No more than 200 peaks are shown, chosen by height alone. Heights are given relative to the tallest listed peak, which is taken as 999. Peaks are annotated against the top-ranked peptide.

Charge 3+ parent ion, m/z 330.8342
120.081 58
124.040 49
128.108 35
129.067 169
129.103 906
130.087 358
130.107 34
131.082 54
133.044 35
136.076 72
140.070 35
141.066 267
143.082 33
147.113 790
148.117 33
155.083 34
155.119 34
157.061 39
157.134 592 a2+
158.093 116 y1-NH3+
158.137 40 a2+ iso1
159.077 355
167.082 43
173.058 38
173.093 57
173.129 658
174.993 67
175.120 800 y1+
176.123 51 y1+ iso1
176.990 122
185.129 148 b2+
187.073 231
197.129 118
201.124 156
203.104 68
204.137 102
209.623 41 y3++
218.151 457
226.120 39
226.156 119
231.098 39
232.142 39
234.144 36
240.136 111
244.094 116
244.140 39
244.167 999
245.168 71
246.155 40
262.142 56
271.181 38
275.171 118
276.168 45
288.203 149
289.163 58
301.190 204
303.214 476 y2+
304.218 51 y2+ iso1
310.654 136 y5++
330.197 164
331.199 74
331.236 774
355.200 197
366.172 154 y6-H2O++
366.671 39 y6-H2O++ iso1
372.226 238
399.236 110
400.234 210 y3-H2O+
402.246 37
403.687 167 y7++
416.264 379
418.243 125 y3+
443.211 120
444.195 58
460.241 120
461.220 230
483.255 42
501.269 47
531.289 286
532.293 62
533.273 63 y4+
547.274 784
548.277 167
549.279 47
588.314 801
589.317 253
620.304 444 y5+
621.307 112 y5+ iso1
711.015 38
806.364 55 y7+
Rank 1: AIGESDDKR
Assignment confidence: 99%
Modified residues: none
Share of listed intensity explained: 23%
Backbone bonds with an ion: 6 of 8
Precursor neutral mass: 989.481 Da
Residues the ladder does not order: A1-I2, G3-E4

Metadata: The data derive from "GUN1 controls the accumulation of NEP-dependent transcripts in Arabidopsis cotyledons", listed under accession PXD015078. organism=Arabidopsis thaliana. The digesting enzyme was trypsin. Spectra were acquired on Q Exactive.